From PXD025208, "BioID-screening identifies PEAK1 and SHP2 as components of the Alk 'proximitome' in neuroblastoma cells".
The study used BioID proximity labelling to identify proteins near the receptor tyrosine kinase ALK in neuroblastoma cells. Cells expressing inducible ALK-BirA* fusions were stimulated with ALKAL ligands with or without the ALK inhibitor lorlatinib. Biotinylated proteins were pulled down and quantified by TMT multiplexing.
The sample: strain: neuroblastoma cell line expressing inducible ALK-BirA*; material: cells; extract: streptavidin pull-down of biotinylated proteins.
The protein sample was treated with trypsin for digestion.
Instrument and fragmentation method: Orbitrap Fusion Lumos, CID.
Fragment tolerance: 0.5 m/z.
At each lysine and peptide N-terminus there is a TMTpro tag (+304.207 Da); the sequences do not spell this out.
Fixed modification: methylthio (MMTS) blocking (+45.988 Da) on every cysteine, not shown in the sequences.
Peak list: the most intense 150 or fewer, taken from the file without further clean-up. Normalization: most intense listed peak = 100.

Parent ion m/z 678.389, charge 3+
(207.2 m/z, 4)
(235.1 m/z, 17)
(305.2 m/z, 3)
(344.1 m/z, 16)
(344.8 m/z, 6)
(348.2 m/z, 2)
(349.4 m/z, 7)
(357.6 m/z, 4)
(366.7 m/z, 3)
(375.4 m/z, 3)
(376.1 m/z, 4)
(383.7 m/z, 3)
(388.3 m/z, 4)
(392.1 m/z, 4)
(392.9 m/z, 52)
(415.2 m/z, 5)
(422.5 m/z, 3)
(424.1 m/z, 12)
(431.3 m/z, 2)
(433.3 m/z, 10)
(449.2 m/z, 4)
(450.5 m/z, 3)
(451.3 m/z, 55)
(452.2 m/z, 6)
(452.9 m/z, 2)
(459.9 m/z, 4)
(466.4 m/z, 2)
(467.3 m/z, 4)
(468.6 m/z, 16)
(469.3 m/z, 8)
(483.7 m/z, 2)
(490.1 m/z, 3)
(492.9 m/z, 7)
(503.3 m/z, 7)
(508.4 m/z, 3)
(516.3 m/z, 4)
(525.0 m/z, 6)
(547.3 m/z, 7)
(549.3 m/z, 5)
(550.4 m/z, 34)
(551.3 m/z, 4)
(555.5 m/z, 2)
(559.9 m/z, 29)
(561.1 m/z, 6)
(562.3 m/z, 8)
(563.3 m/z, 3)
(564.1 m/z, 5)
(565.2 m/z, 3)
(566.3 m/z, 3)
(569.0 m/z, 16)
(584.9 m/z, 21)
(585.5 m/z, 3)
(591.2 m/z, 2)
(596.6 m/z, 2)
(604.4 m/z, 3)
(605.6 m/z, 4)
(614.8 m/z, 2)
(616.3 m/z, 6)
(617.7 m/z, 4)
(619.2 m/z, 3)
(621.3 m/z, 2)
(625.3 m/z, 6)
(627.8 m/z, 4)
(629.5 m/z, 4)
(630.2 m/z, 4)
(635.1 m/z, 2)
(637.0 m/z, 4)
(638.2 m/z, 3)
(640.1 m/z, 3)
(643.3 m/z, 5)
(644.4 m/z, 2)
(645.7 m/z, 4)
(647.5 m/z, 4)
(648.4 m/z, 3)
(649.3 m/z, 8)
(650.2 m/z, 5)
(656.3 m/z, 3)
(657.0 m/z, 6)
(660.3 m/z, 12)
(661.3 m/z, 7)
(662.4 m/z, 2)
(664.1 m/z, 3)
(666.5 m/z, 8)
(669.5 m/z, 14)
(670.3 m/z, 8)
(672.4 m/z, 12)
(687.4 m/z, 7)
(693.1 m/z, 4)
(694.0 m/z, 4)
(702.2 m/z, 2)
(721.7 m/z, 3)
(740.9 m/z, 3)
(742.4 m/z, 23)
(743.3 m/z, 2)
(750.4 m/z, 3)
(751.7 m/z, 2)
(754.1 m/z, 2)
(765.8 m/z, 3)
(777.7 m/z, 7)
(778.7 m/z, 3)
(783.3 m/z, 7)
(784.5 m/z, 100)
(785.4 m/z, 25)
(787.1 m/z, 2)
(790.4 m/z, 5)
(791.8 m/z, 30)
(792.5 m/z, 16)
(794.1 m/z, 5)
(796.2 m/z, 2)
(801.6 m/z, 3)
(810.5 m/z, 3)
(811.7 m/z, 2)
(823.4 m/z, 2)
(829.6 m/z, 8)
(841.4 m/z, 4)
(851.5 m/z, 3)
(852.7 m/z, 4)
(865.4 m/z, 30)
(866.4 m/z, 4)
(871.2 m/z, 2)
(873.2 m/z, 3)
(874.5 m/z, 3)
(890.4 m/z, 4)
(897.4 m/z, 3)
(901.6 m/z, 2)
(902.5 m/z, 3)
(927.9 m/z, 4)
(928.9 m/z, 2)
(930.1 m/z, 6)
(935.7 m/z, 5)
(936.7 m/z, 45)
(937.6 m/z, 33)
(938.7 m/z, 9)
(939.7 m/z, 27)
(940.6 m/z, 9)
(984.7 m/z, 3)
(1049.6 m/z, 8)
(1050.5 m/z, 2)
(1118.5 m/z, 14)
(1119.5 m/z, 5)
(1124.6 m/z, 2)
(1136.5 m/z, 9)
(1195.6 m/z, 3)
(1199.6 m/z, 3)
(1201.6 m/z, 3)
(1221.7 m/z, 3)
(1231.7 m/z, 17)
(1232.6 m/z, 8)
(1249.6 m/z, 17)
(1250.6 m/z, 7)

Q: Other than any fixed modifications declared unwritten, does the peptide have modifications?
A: Negative.

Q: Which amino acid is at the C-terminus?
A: K = lysine.

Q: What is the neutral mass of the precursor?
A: With 1.00728 as the proton mass, (m/z − 1.00728) × 3 = 2032.145 Da.

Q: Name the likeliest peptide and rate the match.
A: AGESTDALSLPHVK (prob. 99%)

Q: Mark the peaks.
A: 451.3 -> y1+, 550.4 -> y2+, 687.4 -> y3+, 784.5 -> y4+, 392.9 -> y4++, 984.7 -> y6+, 584.9 -> y8++, 433.3 -> b2+, 562.3 -> b3+, 649.3 -> b4+, 750.4 -> b5+, 865.4 -> b6+, 468.6 -> b7++, 1049.6 -> b8+, 1136.5 -> b9+, 569.0 -> b9++, 1249.6 -> b10+, 742.4 -> b12++, 669.5 -> y3-H2O+, 1118.5 -> b9-H2O+, 559.9 -> b9-H2O++, 1231.7 -> b10-H2O+, 348.2 -> a1+, 672.4 -> precursor-H2O+++, 452.2 -> y1+ 13C, 551.3 -> y2+ 13C, 563.3 -> b3+ 13C, 785.4 -> y4+ 13C, 866.4 -> b6+ 13C, 1050.5 -> b8+ 13C, 1119.5 -> b9-H2O+ 13C, 1232.6 -> b10-H2O+ 13C, 1250.6 -> b10+ 13C

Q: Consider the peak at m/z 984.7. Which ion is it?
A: The signal at m/z 984.7 corresponds to y6+, namely the last 6 residues (SLPHVK), charge 1+.